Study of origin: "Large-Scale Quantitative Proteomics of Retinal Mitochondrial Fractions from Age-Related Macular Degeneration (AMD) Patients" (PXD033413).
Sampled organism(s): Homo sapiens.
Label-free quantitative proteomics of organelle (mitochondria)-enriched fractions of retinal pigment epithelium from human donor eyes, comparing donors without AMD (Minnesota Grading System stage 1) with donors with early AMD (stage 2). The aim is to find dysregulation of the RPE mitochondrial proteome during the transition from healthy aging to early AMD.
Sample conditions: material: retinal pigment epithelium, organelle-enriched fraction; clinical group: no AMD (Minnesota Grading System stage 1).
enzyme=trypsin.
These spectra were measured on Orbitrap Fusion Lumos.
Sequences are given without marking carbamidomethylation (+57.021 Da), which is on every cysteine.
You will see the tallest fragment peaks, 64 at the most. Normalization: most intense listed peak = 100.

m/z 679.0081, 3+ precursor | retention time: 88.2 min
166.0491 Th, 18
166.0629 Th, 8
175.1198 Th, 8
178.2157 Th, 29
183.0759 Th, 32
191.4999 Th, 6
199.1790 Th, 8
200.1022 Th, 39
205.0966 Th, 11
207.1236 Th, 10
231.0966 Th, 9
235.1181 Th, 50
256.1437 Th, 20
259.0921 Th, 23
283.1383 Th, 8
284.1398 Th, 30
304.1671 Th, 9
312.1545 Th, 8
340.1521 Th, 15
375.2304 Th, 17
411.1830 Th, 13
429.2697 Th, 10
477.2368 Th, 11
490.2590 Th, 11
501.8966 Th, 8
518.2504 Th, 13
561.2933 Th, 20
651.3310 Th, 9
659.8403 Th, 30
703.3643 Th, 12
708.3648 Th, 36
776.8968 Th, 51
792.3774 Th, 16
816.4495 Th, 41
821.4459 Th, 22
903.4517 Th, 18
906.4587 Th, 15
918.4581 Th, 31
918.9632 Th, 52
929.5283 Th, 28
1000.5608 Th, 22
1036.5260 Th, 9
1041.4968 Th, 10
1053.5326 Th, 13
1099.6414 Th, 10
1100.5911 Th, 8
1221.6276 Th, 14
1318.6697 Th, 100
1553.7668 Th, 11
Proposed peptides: {"AQPWPHPGQSQLFADLSR": "near certain, 99%"}
Modifications: none; Formula: C92H135N27O26; Mass error: -2.3 ppm; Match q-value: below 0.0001; Precursor neutral mass: 2034.002 Da; Order not fixed by the main ion series: A1-Q2, P3-W4, P5-H6, G8-Q9, S10-Q11, L16-S17
Peaks accounted for: y1 = 175.1198; y3 = 375.2304; y4 = 490.2590; y5 = 561.2933; y6 = 708.3648; y7 = 821.4459; y9 = 1036.5260; y11 = 1221.6276; y12 = 1318.6697; y12 2+ = 659.8403; y14 2+ = 776.8968; y16 2+ = 918.4581; b2 = 200.1022; y12-NH3 2+ = 651.3310; b2-NH3 = 183.0759; PH-CO internal = 207.1236; PH internal = 235.1181; PW-CO internal = 256.1437; PGQ internal = 283.1383; PW internal = 284.1398; PWPH internal = 518.2504; y16 2+ isotope = 918.9632